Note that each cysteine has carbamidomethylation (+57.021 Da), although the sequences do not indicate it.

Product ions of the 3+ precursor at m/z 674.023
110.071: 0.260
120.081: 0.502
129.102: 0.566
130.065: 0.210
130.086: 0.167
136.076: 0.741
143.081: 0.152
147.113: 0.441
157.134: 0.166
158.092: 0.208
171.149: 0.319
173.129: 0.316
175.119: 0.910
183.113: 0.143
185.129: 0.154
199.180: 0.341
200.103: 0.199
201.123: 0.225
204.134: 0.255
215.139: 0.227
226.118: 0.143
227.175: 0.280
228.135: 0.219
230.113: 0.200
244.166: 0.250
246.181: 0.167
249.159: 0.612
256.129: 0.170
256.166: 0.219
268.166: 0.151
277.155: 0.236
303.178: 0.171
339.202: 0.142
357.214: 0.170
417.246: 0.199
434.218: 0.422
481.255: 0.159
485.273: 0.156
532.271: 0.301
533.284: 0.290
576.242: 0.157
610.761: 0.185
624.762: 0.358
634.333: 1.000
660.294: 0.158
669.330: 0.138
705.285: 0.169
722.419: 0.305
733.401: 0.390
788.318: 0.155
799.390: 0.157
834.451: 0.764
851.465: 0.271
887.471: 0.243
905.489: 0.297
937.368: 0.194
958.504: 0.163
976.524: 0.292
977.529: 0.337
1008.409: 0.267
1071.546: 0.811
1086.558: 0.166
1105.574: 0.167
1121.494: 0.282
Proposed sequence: AALTQASSSVQAATVTVMGAR
Conf.: 99%
Modifications: none | Cleavages seen: 13 of 20 | Protein match: Laminin subunit gamma-3 (LAMC3, Q9Y6N6) | Position in protein: 1316-1336 | Order taken from the database: A6-Q11, G19-A20
Identified fragments: 143.081 is b_2 | 158.092 is y_1-NH3 | 175.119 is y_1 | 256.166 is b_3 | 303.178 is y_3 | 339.202 is b_4-H2O | 357.214 is b_4 | 434.218 is y_4 | 485.273 is b_5 | 533.284 is y_5 | 634.333 is y_6 | 733.401 is y_7 | 799.390 is b_9-H2O | 834.451 is y_8 | 887.471 is y_9-H2O | 905.489 is y_9 | 976.524 is y_10 | 977.529 is y_10 isotope

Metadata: Biological source: Homo sapiens. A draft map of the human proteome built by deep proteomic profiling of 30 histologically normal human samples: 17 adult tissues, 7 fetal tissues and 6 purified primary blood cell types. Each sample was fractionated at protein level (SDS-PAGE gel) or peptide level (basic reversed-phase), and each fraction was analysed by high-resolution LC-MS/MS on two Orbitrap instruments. Sample conditions: clinical group: histologically normal; time: adult; material: testis; extract: basic reversed-phase peptide fractionation; method: basic reversed-phase fractionation, LTQ Orbitrap Elite; fraction: 23. Peptides were produced with trypsin as the protease. MS/MS fragmentation: HCD.